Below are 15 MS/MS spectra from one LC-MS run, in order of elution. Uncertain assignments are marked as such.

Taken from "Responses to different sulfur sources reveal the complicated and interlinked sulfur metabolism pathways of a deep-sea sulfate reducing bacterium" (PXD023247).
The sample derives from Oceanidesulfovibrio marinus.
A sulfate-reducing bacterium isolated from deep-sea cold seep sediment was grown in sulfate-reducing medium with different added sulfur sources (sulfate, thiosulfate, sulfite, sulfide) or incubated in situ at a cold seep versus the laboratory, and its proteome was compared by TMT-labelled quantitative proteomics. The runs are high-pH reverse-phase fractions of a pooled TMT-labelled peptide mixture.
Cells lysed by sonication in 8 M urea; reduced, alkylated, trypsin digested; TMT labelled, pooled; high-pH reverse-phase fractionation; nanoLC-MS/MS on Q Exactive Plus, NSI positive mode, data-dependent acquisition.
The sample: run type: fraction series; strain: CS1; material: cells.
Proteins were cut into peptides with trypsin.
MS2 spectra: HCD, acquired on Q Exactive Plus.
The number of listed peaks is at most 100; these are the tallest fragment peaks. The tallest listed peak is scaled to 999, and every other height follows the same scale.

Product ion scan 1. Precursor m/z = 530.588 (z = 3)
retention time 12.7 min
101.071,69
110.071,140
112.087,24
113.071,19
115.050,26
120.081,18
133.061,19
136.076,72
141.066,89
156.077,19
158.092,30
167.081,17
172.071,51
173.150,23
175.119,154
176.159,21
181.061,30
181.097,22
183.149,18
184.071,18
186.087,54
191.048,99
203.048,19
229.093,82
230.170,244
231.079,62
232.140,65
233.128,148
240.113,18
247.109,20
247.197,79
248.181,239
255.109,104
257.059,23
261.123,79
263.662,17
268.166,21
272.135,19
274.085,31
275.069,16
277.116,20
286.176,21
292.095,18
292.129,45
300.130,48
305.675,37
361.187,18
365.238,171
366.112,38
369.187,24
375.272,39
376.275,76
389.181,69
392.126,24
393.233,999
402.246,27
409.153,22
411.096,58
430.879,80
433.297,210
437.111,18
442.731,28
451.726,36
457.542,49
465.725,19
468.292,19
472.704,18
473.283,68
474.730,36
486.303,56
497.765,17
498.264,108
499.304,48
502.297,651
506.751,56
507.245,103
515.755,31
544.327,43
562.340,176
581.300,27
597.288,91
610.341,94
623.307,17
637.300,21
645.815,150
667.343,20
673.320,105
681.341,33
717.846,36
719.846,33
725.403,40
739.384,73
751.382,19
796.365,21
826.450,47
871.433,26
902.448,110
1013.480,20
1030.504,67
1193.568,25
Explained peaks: 175.119: y1 +R, 402.246: y3 +NI, 473.283: y4 +A, 610.341: y5 +H, 305.675: y5 2+, 739.384: y6 +E, 902.448: y7 +Y, 451.726: y7 2+, 1030.504: y8 +Q, 515.755: y8 2+, 1193.568: y9 +Y, 597.288: y9 2+, 645.815: y10 2+ +P, 186.087: b3 +AGG, 300.130: b4 +N, 361.187: y6-H2O 2+, 1013.480: y8-NH3, 506.751: y8-H2O 2+, 507.245: y8-NH3 2+, 637.300: y10-NH3 2+, 101.071: a2, 158.092: a3, 272.135: a4, 229.093: internal-GGN, 389.181: internal-PYQ, 110.071: imm. H, 112.087: imm. R-NH3, 136.076: imm. Y
Best match: AGGNPYQYEHANIR, probability 99%
Mods: none

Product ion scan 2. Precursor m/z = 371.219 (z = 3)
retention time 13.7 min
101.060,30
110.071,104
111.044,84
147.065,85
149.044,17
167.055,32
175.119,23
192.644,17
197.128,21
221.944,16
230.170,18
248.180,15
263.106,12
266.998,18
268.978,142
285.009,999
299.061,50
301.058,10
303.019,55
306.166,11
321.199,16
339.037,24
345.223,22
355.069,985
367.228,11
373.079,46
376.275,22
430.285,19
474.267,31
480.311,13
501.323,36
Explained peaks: 175.119: y1 +R, 345.223: y3 +GL, 474.267: y4 +E, 306.166: y5 2+ +H, 430.285: b2 +[+229.1629]-IS, 501.323: b3 +A, 110.071: imm. H, 230.170: whole tag
Best match: [+229.1629]-ISAHEGLR, probability 80%

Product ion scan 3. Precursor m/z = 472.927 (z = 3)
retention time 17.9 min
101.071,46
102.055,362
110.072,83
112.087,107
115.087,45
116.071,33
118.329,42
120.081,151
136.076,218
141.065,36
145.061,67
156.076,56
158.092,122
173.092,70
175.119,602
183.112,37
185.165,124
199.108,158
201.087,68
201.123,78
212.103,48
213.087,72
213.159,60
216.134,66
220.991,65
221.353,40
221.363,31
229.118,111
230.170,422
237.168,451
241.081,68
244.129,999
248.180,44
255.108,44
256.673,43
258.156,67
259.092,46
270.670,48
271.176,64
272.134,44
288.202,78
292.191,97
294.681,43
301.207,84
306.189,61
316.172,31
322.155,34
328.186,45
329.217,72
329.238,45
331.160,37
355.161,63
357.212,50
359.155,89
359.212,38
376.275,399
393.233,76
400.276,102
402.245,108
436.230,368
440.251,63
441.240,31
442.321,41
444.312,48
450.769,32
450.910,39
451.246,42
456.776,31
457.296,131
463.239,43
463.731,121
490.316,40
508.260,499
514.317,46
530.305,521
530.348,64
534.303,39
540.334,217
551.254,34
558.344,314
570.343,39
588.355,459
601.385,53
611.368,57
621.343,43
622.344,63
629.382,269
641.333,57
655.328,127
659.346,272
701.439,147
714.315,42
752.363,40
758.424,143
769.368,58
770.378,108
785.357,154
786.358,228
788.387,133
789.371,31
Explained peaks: 175.119: y1 +R, 288.202: y2 +L, 402.245: y3 +N, 530.305: y5 +GA, 659.346: y6 +E, 788.387: y7 +E, 301.207: b1 +[+229.1629]-A, 400.276: b2 +V, 457.296: b3 +G, 558.344: b4 +T, 629.382: b5 +A, 758.424: b6 +E, 158.092: y1-NH3, 271.176: y2-NH3, 641.333: y6-H2O, 770.378: y7-H2O, 540.334: b4-H2O, 611.368: b5-H2O, 530.348: a4, 601.385: a5, 359.155: internal-GTAE, 102.055: imm. E, 112.087: imm. R-NH3, 230.170: whole tag
Best match: [+229.1629]-AVGTAEEGANLR, probability 99%
Mods: a TMT 6/10/11-plex tag on the N-terminus

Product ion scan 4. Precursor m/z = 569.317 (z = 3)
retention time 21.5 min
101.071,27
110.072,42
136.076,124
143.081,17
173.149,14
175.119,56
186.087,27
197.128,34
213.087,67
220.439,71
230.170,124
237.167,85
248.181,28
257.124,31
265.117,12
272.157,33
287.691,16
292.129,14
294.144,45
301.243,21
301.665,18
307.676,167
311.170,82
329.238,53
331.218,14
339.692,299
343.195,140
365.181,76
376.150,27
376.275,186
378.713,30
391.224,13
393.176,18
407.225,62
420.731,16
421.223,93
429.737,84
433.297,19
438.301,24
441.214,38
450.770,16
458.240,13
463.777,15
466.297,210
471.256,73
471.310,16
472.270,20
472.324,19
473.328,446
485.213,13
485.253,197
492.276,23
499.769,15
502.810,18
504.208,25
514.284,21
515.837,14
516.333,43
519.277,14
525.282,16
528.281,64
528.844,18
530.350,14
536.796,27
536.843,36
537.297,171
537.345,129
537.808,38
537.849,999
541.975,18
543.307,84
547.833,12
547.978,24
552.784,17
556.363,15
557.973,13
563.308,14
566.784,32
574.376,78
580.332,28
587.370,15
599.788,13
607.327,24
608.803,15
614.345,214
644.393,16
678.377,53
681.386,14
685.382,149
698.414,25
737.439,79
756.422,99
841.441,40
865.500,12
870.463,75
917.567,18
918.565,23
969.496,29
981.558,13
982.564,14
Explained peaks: 376.275: y1 +K[+229.1629], 473.328: y2 +P, 237.167: y2 2+, 574.376: y3 +T, 287.691: y3 2+, 737.439: y4 +Y, 865.500: y5 +Q, 329.238: b1 +[+229.1629]-V, 466.297: b2 +H, 678.377: b4 +PD, 339.692: b4 2+, 841.441: b5 +Y, 421.223: b5 2+, 969.496: b6 +Q, 485.253: b6 2+, 566.784: b7 2+ +Y, 556.363: y3-H2O, 301.243: a1, 438.301: a2, 563.308: precursor-H2O 3+, 376.150: internal-PDY, 393.176: internal-QYT, 504.208: internal-PDYQ, 101.071: imm. Q, 110.072: imm. H, 136.076: imm. Y, 230.170: whole tag
Best match: [+229.1629]-VHPDYQYTPK[+229.1629], probability 99%
Mods: a TMT 6/10/11-plex tag on the N-terminus and a TMT 6/10/11-plex tag on K10

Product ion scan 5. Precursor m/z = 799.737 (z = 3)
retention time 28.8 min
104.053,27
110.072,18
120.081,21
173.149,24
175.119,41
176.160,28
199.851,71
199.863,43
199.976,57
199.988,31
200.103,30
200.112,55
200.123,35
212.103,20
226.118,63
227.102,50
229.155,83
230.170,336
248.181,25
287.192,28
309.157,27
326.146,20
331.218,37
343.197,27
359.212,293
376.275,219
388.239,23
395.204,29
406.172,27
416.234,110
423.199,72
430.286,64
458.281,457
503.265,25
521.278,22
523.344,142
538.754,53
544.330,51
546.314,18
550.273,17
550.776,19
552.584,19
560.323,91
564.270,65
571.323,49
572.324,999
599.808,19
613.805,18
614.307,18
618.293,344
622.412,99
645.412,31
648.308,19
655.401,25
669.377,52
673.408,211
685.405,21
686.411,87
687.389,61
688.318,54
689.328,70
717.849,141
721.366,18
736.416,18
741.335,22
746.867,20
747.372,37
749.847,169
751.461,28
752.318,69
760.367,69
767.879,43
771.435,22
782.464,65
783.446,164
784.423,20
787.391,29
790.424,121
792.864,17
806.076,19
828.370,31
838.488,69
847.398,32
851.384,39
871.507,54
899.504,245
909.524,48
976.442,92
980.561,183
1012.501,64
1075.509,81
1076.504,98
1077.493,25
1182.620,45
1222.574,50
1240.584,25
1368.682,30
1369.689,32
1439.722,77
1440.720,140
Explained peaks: 175.119: y1 +R, 752.318: y6, 851.384: y7 +V, 1076.504: y9 +PQ, 538.754: y9 2+, 749.847: y13 2+, 560.323: b4, 673.408: b5 +L, 899.504: b7 +PE, 688.318: y6-CH4SO, 787.391: y7-CH4SO, 1012.501: y9-CH4SO, 1240.584: y11-CH4SO, 717.849: y13-CH4SO 2+, 741.335: y13-NH3 2+, 655.401: b5-H2O, 645.412: a5, 871.507: a7, 104.053: imm. M, 230.170: whole tag
Best match: [+229.1629]-ATGTLPEPPNNPQVGM[+15.9949]QNMR, probability 50%; alternatively [+229.1629]-ATGTLPEPPNNPQVGMQNM[+15.9949]R, probability 25%

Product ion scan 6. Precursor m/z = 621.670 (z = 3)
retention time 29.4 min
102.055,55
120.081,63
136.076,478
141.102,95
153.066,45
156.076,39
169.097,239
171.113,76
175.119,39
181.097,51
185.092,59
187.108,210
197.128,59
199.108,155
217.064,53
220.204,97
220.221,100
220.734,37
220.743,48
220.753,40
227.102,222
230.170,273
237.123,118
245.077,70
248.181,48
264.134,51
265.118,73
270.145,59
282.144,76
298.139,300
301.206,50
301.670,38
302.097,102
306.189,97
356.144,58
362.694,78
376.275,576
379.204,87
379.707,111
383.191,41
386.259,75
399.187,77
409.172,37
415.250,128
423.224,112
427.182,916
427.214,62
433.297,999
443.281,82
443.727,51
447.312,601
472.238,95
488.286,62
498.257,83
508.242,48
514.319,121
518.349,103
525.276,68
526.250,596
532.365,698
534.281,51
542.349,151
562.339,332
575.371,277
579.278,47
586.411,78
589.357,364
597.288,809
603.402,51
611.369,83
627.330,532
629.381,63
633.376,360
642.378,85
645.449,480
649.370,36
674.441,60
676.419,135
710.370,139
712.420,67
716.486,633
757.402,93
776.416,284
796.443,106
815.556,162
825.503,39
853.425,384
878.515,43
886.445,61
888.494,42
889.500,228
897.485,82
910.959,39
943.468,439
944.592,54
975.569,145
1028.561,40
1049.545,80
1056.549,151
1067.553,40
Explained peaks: 376.275: y1 +K[+229.1629], 447.312: y2 +A, 562.339: y3 +D, 633.376: y4 +A, 796.443: y5 +Y, 897.485: y6 +T, 301.206: b1 +[+229.1629]-A, 415.250: b2 +N, 627.330: b4 +PD, 853.425: b6 +PE, 1067.553: b8 +IT, 1049.545: b8-H2O, 102.055: imm. E, 136.076: imm. Y, 230.170: whole tag
Best match: [+229.1629]-ANPDPEITYADAK[+229.1629], probability 99%
Mods: a TMT 6/10/11-plex tag on the N-terminus and a TMT 6/10/11-plex tag on K13

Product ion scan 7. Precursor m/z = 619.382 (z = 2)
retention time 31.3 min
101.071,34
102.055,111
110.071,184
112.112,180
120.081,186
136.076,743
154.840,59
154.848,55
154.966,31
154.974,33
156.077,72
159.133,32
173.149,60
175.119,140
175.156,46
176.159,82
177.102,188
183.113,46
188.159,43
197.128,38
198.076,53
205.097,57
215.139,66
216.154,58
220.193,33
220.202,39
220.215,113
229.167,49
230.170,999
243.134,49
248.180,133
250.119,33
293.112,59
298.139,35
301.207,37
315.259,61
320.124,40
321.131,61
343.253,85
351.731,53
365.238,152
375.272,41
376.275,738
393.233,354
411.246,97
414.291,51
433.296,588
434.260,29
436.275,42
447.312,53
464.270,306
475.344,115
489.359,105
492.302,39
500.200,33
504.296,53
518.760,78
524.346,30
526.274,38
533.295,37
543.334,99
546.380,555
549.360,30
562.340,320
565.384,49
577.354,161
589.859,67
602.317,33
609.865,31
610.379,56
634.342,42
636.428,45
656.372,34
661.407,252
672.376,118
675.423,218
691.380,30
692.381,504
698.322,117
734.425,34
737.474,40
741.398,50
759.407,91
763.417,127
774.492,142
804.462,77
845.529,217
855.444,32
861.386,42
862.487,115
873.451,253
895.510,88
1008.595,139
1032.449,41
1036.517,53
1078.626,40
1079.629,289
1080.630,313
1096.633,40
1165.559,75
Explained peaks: 376.275: y1 +K[+229.1629], 475.344: y2 +V, 546.380: y3 +A, 661.407: y4 +D, 774.492: y5 +I, 845.529: y6 +A, 393.233: b1 +[+229.1629]-Y, 464.270: b2 +A, 577.354: b3 +I, 692.381: b4 +D, 763.417: b5 +A, 862.487: b6 +V, 365.238: a1, 436.275: a2, 549.360: a3, 610.379: precursor-H2O 2+, 136.076: imm. Y, 230.170: whole tag
Best match: [+229.1629]-YAIDAVK[+229.1629], probability 99%
Mods: a TMT 6/10/11-plex tag on the N-terminus and a TMT 6/10/11-plex tag on K7

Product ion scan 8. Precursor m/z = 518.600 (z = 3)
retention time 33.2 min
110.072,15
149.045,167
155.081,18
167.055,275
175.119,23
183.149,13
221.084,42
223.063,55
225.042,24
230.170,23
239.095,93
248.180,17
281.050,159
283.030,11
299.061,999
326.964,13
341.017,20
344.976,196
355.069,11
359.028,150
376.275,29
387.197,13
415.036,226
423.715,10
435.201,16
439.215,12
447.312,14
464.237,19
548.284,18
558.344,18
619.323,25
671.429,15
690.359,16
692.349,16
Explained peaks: 175.119: y1 +R, 435.201: y3 +ME, 548.284: y4 +I, 619.323: y5 +A, 690.359: y6 +A, 464.237: b2 +[+229.1629]-SM[+15.9949], 692.349: b4 +LD, 230.170: whole tag
Best match: [+229.1629]-SM[+15.9949]LDATAAIMER, probability 90%
Mods: a TMT 6/10/11-plex tag on the N-terminus and oxidation on M2

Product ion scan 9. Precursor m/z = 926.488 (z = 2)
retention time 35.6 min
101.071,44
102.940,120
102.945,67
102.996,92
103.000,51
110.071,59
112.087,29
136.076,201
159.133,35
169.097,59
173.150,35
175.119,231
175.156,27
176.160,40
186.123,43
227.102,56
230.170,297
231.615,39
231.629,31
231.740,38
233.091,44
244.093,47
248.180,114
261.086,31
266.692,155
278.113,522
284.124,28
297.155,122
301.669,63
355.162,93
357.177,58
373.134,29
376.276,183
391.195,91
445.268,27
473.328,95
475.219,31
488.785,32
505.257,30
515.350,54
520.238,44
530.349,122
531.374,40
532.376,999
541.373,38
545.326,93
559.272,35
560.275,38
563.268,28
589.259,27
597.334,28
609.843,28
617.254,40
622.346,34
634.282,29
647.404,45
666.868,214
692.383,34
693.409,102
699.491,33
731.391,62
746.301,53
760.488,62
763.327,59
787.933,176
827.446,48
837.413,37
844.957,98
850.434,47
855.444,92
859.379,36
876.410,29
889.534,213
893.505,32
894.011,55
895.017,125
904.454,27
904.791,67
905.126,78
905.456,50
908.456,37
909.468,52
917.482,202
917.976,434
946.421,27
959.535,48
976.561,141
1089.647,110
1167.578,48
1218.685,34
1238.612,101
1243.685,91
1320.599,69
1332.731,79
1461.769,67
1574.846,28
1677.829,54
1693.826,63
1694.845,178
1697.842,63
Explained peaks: 175.119: y1 +R, 532.376: y2 +K[+229.1629], 647.404: y3 +D, 760.488: y4 +L, 889.534: y5 +E, 976.561: y6 +S, 488.785: y6 2+, 1089.647: y7 +L, 545.326: y7 2+, 1218.685: y8 +E, 609.843: y8 2+, 1332.731: y9 +N, 666.868: y9 2+, 1461.769: y10 +E, 731.391: y10 2+, 1574.846: y11 +I, 787.933: y11 2+, 844.957: y12 2+ +N, 278.113: b2 +YN, 391.195: b3 +I, 520.238: b4 +E, 634.282: b5 +N, 763.327: b6 +E, 876.410: b7 +L, 1320.599: b11, 515.350: y2-NH3, 959.535: y6-NH3, 261.086: b2-NH3, 617.254: b5-NH3, 746.301: b6-NH3, 859.379: b7-NH3, 946.421: b8-NH3, 917.482: precursor-H2O 2+, 917.976: precursor-NH3 2+, 244.093: internal-EN, 357.177: internal-NIE, 373.134: internal-ENE, 112.087: imm. R-NH3, 136.076: imm. Y, 230.170: whole tag
Best match: YNIENELSELDK[+229.1629]R, probability 99%
Mods: a TMT 6/10/11-plex tag on K12

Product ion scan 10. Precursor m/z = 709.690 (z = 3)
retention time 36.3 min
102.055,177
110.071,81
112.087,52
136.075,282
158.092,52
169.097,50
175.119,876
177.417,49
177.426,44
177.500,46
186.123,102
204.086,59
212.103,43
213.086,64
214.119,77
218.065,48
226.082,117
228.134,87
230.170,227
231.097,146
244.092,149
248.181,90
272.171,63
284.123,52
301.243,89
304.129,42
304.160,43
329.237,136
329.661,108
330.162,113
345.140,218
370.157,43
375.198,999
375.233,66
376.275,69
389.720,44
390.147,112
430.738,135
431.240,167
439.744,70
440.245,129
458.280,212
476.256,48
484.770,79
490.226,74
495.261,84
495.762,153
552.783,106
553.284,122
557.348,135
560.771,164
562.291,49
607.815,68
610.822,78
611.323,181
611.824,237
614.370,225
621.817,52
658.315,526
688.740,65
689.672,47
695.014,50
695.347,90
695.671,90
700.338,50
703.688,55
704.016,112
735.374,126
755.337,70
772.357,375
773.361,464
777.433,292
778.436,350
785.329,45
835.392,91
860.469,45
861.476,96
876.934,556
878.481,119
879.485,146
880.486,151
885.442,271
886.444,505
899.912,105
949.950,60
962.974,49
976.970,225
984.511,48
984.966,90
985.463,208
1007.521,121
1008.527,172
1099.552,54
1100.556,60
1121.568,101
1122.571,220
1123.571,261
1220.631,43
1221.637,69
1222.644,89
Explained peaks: no ion series assigned
Best match: unassigned

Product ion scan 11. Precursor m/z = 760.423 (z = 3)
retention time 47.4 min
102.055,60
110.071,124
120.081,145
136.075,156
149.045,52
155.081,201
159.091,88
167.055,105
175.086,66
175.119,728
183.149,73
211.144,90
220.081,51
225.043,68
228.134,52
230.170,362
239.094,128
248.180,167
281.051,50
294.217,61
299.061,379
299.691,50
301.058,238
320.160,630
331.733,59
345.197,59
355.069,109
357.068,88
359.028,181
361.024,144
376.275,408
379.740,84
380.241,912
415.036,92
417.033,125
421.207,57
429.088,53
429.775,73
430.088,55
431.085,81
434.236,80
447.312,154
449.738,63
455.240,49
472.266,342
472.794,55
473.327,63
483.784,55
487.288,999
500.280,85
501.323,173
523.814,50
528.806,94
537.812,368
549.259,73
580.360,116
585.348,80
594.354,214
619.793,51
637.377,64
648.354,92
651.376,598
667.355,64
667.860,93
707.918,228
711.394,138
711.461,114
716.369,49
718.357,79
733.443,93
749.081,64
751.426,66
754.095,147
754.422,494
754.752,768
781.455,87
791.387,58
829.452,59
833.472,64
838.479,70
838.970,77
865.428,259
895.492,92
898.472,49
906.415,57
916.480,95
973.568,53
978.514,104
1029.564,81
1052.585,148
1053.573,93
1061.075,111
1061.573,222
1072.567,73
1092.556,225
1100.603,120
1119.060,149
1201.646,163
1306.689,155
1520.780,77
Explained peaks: 175.119: y1 +R, 718.357: y5, 865.428: y6 +F, 978.514: y7 +I, 1092.556: y8 +N, 1306.689: y10 +TL, 1520.780: y12 +VD, 294.217: b1 2+ +[+229.1629]-K[+229.1629], 380.241: b3 2+ +GD, 429.775: b4 2+ +V, 973.568: b5 +D, 487.288: b5 2+, 537.812: b6 2+ +T, 594.354: b7 2+ +L, 651.376: b8 2+ +N, 707.918: b9 2+ +I, 781.455: b10 2+ +F, 838.479: b11 2+ +N, 895.492: b12 2+ +N, 472.266: y3-H2O, 528.806: b6-H2O 2+, 585.348: b7-H2O 2+, 754.422: precursor-H2O 3+, 754.752: precursor-NH3 3+, 228.134: internal-LN, 120.081: imm. F, 159.091: imm. W, 230.170: whole tag
Best match: [+229.1629]-K[+229.1629]GDVDTLNIFNNW[+15.9949]IR, probability 75%

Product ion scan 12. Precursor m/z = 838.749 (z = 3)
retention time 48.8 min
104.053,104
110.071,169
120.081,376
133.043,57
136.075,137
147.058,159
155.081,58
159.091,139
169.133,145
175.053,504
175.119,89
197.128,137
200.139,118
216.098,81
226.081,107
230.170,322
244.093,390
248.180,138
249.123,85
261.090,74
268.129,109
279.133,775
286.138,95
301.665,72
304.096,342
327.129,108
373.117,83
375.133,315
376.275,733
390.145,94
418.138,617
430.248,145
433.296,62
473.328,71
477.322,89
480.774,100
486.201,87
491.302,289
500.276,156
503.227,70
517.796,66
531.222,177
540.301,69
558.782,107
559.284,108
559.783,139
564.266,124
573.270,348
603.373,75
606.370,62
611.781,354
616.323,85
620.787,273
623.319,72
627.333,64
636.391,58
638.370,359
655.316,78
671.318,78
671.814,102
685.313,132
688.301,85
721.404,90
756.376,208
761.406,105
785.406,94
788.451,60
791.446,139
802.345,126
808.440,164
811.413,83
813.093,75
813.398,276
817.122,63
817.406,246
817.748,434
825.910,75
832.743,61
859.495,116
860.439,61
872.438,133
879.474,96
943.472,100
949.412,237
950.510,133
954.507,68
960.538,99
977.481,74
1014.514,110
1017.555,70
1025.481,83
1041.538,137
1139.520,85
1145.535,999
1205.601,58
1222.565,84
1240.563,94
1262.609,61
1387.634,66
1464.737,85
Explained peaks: 376.275: y1 +K[+229.1629], 491.302: y2 +D, 638.370: y3 +F, 785.406: y4 +M[+15.9949], 872.438: y5 +S, 943.472: y6 +A, 1014.514: y7 +A, 540.301: b2 +[+229.1629]-YF, 627.333: b3 +S, 756.376: b4 +E, 813.398: b5 +G, 1025.481: b7 +PN[+0.9840], 1139.520: b8 +N, 1240.563: b9 +T, 1387.634: b10 +F, 721.404: y4-CH4SO, 808.440: y5-CH4SO, 879.474: y6-CH4SO, 950.510: y7-CH4SO, 1222.565: b9-H2O, 832.743: precursor-H2O 3+, 327.129: internal-PN[+0.9840]N, 104.053: imm. M, 120.081: imm. F, 136.075: imm. Y, 230.170: whole tag
Best match: [+229.1629]-YFSEGPN[+0.9840]NTFIAASM[+15.9949]FDK[+229.1629], probability 90%; alternatively [+229.1629]-YFSEGPNN[+0.9840]TFIAASM[+15.9949]FDK[+229.1629], probability 10%
Mods: a TMT 6/10/11-plex tag on the N-terminus, deamidation on N7, oxidation on M15 and a TMT 6/10/11-plex tag on K18

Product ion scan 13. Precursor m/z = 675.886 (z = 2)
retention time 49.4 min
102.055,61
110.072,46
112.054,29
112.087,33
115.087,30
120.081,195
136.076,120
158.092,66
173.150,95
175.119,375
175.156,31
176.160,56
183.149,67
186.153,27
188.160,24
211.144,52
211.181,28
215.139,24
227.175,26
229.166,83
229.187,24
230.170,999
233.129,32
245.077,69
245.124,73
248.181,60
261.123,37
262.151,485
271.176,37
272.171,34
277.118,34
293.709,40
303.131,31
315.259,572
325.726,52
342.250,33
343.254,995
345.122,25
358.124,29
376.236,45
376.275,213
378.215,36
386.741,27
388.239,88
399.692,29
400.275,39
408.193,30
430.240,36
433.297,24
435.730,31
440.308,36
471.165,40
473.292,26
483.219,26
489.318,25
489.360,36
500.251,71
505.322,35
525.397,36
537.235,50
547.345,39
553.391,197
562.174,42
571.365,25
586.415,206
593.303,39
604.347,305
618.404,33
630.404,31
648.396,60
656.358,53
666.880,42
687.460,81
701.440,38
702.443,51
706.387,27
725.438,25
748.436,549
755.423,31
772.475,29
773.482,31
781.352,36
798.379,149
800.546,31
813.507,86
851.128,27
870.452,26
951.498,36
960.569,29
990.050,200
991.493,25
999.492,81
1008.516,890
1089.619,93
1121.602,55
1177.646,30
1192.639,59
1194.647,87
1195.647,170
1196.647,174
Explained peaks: 175.119: y1 +R, 262.151: y2 +S, 798.379: y6, 399.692: y6 2+, 1008.516: y8 +PL, 343.254: b1 +[+229.1629]-L, 440.308: b2 +P, 553.391: b3 +L, 813.507: b5 +PY, 960.569: b6 +F, 1089.619: b7 +E, 158.092: y1-NH3, 245.124: y2-NH3, 261.123: y4-NH3 2+, 781.352: y6-NH3, 991.493: y8-NH3, 315.259: a1, 525.397: a3, 666.880: precursor-H2O 2+, 183.149: internal-PL-CO, 211.144: internal-PL, 277.118: internal-FE, 408.193: internal-PYF, 537.235: internal-PYFE, 102.055: imm. E, 112.087: imm. R-NH3, 120.081: imm. F, 136.076: imm. Y, 230.170: whole tag
Best match: [+229.1629]-LPLPYFESR, probability 99%
Mods: a TMT 6/10/11-plex tag on the N-terminus

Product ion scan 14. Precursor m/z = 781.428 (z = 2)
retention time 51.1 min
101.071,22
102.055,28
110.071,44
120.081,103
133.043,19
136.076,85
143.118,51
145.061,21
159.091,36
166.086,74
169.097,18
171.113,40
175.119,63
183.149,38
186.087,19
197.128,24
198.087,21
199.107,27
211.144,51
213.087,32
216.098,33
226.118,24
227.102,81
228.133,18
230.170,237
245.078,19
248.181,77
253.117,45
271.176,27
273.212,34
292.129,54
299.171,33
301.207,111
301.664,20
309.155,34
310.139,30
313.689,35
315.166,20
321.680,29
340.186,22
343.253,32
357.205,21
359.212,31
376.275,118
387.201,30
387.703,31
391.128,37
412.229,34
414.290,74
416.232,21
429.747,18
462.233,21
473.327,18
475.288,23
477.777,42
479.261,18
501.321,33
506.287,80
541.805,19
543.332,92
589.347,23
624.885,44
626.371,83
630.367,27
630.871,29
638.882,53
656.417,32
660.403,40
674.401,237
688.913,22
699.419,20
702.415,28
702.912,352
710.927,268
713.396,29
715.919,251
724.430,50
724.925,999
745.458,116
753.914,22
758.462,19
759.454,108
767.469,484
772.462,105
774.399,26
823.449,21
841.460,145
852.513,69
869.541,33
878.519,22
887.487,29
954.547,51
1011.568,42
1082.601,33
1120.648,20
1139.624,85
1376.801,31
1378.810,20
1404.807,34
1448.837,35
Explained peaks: 166.086: y1 +F, 253.117: y2 +S, 310.139: y3 +G, 359.212: b1 +[+229.1629]-E, 416.232: b2 +G, 626.371: b4 +PI, 713.396: b5 +S, 841.460: b6 +Q, 954.547: b7 +I, 1011.568: b8 +G, 1082.601: b9 +A, 1139.624: b10 +G, 292.129: y3-H2O, 462.233: y5-H2O, 823.449: b6-H2O, 101.071: imm. Q, 102.055: imm. E, 120.081: imm. F, 230.170: whole tag
Best match: [+229.1629]-EGPISQIGAGIGSF, probability 90%
Mods: a TMT 6/10/11-plex tag on the N-terminus

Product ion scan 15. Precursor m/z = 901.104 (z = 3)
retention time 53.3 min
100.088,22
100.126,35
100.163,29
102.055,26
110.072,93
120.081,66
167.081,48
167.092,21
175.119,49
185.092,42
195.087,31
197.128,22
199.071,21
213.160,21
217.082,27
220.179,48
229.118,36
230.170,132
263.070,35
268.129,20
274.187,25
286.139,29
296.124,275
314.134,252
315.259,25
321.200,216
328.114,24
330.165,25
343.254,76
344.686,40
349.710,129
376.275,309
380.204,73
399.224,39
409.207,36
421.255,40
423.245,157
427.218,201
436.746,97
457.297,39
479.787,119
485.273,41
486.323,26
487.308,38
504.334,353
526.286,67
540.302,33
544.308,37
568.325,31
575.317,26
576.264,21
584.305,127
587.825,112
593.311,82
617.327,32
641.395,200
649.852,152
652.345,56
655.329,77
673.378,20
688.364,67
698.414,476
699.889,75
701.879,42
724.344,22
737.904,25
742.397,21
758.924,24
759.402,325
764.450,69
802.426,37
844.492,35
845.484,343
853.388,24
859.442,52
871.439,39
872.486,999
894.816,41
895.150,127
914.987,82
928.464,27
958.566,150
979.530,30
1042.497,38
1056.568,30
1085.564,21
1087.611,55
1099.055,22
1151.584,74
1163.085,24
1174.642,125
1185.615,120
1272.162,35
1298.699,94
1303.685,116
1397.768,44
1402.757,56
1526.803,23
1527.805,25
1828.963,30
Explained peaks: 175.119: y1 +R, 274.187: y2 +V, 421.255: y3 +F, 568.325: y4 +F, 764.450: y6 +PV, 979.530: y8 +NT, 1151.584: y10 +GN[+0.9840], 540.302: b2 +[+229.1629]-FY, 742.397: b4 +TT, 871.439: b5 +E, 928.464: b6 +G, 1042.497: b7 +N, 102.055: imm. E, 120.081: imm. F, 230.170: whole tag
Best match: [+229.1629]-FYTTEGNFDM[+15.9949]VGN[+0.9840]NTPVFFVR, probability 50%; alternatively [+229.1629]-FYTTEGNFDM[+15.9949]VGNNTPVFFVR as its M+1 isotope, probability 30%; alternatively [+229.1629]-FYTTEGNFDM[+15.9949]VGNN[+0.9840]TPVFFVR, probability 5%